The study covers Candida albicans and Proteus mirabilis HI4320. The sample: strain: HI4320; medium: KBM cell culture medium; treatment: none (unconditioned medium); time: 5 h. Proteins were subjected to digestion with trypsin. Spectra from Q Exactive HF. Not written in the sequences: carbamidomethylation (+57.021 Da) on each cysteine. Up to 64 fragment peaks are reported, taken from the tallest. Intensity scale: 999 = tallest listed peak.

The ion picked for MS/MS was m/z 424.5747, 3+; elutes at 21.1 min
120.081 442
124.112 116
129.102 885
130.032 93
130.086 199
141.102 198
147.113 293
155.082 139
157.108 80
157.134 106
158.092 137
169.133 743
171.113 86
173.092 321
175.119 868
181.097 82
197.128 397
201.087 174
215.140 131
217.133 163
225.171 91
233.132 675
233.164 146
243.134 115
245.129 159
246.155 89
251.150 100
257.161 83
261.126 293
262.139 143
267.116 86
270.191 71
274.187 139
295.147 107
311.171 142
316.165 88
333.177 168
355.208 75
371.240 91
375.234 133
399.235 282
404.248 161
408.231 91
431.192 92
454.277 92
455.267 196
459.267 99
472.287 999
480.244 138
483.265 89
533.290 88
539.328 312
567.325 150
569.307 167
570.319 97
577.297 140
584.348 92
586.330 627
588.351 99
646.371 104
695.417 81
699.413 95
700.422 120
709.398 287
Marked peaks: 147.113 y1 +K | 262.139 y2 +D | 333.177 y3 +A | 480.244 y4 +F | 577.297 y5 +P | 270.191 b2 +RI | 399.235 b3 +E | 567.325 b5 +PA | 695.417 b6 +K | 129.102 y1-H2O | 130.086 y1-NH3 | 371.240 a3 | 539.328 a5 | 120.081 F immonium
First choice: RIEPAKPFADK
Match probability: 99%
PTMs: none | Explained intensity: 25% | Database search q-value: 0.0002 | Protein's organism: Proteus mirabilis | Termini: one end was not made by the enzyme | Residues whose order the peaks leave open: R1-I2, P4-A5